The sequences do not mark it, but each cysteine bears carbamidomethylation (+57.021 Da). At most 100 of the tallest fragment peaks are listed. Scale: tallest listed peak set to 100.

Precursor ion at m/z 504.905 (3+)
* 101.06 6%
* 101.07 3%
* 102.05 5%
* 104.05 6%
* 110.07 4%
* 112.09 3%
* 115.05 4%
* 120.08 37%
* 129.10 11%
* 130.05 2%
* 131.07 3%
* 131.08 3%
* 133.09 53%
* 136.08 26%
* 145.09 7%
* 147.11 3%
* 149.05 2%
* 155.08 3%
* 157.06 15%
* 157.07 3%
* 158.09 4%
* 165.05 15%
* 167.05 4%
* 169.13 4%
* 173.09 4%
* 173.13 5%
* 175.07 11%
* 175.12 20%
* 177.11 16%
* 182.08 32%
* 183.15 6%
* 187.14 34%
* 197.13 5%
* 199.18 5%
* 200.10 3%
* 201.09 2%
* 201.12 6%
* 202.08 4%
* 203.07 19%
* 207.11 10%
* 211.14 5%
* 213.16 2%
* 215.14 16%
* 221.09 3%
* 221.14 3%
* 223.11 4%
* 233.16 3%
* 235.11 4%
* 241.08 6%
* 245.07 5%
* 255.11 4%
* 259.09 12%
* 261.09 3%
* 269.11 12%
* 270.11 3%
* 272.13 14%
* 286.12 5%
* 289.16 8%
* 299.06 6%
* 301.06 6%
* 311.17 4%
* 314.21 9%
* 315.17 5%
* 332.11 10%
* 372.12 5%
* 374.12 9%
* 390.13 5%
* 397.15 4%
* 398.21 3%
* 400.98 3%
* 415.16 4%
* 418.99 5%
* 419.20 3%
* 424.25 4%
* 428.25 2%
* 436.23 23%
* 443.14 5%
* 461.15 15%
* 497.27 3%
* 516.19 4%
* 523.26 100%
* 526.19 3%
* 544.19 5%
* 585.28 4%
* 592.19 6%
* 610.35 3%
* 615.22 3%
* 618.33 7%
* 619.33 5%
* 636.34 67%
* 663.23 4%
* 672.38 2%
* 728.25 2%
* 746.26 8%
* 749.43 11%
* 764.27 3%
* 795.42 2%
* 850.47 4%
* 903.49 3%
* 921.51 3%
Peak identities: y1 +R 175.12, y2 +N 289.16, y2^2 145.09, y3 +F 436.23, y4 +S 523.26, y5 +L 636.34, y6 +I 749.43, y7 +T 850.47, y8 +A 921.51, b2 +SD 203.07, b3 +E 332.11, b4 +E 461.15, b5 +M 592.19, b6 +A 663.23, b7 +T 764.27, y1-NH3 158.09, y2-NH3 272.13, y3-NH3 419.20, y5-H2O 618.33, y8-H2O 903.49, b4-H2O 443.14, b7-H2O 746.26, a2 175.07, internal AT-H2O 155.08, internal AT 173.09, internal LS-CO 173.13, internal TI-CO 187.14, internal TI-H2O 197.13, internal LS 201.12, internal SF-CO 207.11, internal TI 215.14, internal SF 235.11, internal EE-H2O 241.08, internal EE 259.09, internal EM 261.09, internal ILS 314.21, internal EEM-H2O 372.12, internal DEE 374.12, internal EEM 390.13, imm E 102.05, imm M 104.05, imm R-NH3 112.09, imm F 120.08
Possible peptides:
#1 SDEEMATILSFNR	very strong
Elemental formula: C63H101N17O24S; Calculated mass: 1511.6926 Da; Share of listed intensity explained: 60%; Bonds covered: 11 of 12; Order taken from the database: S1-D2

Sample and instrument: The sample was sourced from Homo sapiens. The sample: run type: fraction series; strain: HCCLM3; material: cells; health: hepatocellular carcinoma; method: Q Exactive, data-dependent LC-MS/MS. For these spectra the fragmentation method was HCD.